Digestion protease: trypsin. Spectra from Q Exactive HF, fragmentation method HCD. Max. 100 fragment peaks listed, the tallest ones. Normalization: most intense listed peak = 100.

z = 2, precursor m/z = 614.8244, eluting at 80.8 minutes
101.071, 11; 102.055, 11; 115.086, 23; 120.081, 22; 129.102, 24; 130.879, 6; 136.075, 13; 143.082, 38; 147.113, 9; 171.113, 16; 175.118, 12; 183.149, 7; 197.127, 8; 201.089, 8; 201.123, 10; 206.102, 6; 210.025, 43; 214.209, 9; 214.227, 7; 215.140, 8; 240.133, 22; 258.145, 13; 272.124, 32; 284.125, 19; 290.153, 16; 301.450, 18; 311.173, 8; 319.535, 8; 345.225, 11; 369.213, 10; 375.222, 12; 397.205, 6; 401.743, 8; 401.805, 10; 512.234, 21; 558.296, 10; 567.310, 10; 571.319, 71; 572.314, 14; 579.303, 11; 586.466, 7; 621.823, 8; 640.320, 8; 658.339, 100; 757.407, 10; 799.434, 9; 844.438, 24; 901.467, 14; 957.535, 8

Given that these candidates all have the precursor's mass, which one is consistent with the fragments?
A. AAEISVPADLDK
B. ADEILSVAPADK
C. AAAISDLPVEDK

Candidate A. Totals of matched b and y ions: 9 for A, 3 for B and 3 for C.

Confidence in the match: high
Ions assigned: 102.06 [immonium E]; 115.09 [a2]; 129.10 [y1-H2O]; 143.08 [b2]; 147.11 [y1]; 197.13 [int(VP)]; 201.09 [int(AE)]; 201.12 [int(IS)]; 272.12 [b3]; 284.13 [int(PAD)]; 375.22 [y3]; 397.21 [int(PADL)]; 512.23 [int(PADLD)]; 579.30 [y11(2+)]; 658.34 [y6]; 757.41 [y7]; 844.44 [y8]; 957.54 [y9]